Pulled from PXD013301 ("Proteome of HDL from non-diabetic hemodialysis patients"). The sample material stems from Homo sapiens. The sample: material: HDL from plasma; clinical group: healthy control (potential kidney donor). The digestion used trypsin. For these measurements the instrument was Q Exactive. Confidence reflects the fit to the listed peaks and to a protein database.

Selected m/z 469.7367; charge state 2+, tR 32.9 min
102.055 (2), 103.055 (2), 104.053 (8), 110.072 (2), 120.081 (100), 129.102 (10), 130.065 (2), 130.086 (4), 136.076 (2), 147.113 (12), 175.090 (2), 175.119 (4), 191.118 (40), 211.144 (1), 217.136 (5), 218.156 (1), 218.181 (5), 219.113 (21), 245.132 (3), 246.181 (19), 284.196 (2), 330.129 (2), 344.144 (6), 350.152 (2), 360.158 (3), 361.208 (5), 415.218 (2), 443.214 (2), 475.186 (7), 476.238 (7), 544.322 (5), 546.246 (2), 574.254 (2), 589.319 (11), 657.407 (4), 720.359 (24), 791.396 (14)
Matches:
1. FAMLDDVK | near certain, 99%
Formula: C42H67N9O13S | Precursor mass error: +1.0 ppm | Share of listed intensity explained: 89% | Backbone bonds with an ion: 7 of 7 | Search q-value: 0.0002 | Species: Homo sapiens | Order not fixed by the main ion series: none
Labelled peaks: 104.053 imm M | 120.081 imm F | 129.102 y1-H2O | 130.086 y1-NH3 | 147.113 y1 | 191.118 a2 | 217.136 ML-CO internal | 219.113 b2 | 245.132 ML internal | 246.181 y2 | 330.129 DDV internal | 344.144 LDD internal | 350.152 b3 | 360.158 MLD internal | 361.208 y3 | 443.214 LDDV internal | 475.186 MLDD internal | 476.238 y4 | 589.319 y5 | 720.359 y6 | 791.396 y7